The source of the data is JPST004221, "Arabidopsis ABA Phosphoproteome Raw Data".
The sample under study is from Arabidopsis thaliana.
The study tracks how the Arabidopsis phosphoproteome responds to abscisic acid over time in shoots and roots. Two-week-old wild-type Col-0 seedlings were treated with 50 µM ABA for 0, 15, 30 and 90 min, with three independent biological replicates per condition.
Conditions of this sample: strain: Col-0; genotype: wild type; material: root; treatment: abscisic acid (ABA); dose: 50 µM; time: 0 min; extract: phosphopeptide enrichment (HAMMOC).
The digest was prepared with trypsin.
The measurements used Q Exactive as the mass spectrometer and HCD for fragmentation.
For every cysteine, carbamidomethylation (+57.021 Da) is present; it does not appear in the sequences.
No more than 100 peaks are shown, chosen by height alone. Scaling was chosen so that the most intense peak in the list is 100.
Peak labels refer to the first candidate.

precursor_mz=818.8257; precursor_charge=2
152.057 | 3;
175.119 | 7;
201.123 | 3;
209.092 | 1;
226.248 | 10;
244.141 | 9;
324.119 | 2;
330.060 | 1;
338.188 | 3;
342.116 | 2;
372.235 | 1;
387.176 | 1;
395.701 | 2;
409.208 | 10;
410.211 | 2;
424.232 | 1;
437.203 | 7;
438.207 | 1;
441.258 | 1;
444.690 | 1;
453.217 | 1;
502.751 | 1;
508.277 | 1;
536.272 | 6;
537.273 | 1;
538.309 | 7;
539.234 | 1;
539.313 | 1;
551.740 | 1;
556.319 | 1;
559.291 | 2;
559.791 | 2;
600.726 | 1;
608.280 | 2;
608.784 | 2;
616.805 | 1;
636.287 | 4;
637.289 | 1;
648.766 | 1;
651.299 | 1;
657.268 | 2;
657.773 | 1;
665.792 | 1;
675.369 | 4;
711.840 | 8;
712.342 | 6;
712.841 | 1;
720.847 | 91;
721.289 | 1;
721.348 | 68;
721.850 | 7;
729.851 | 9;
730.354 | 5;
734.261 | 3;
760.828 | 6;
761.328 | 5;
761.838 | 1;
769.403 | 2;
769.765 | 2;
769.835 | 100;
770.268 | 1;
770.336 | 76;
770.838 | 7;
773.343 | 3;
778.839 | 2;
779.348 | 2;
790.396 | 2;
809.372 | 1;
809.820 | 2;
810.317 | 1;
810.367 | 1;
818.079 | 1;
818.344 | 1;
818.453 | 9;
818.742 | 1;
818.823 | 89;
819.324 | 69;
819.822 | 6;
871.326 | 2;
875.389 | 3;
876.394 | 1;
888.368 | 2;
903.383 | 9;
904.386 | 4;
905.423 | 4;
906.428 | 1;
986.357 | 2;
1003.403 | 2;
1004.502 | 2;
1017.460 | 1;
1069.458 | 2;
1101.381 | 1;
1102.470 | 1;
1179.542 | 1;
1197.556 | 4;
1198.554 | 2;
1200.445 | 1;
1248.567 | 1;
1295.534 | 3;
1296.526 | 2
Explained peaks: 175.119 = y1, 342.116 = y2, 734.261 = y5, 871.326 = y6, 986.357 = y7, 1101.381 = y8, 1200.445 = y9, 600.726 = y9^2, 657.268 = y10^2, 209.092 = b2, 324.119 = b3, 437.203 = b4, 536.272 = b5, 651.299 = b6, 903.383 = b8, 1295.534 = b11, 244.141 = y2-H3PO4, 372.235 = y3-H3PO4, 539.234 = y4-H3PO4, 636.287 = y5-H3PO4, 773.343 = y6-H3PO4, 387.176 = y6-H3PO4^2, 888.368 = y7-H3PO4, 444.690 = y7-H3PO4^2, 1003.403 = y8-H3PO4, 1102.470 = y9-H3PO4, 551.740 = y9-H3PO4^2, 608.280 = y10-H3PO4^2, 665.792 = y11-H3PO4^2, 1069.458 = b10-H3PO4, 1197.556 = b11-H3PO4, 409.208 = a4, 508.277 = a5, 875.389 = a8, 769.835 = parent-H3PO4^2, 809.820 = parent-H2O^2, 818.823 = parent^2, 410.211 = a4+i, 438.207 = b4+i, 537.273 = b5+i, 608.784 = y10-H3PO4^2+i, 637.289 = y5-H3PO4+i, 657.773 = y10^2+i, 770.336 = parent-H3PO4^2+i, 770.838 = parent-H3PO4^2+2i, 810.317 = parent-H2O^2+i, 819.324 = parent^2+i, 819.822 = parent^2+2i, 876.394 = a8+i, 904.386 = b8+i, 1198.554 = b11-H3PO4+i
Match: (-17.03)-QPDIVDDHPS(+79.97)KS(+79.97)R (prob. 0.99)
Elemental formula: C62H99N19O29P2; Precursor mass error: +2.3 ppm; Explained intensity: 62%; Cleavages seen: 9 of 12; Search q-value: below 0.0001; Precursor neutral mass: 1635.637 Da; Order taken from the database: Q1-P2, P9-K11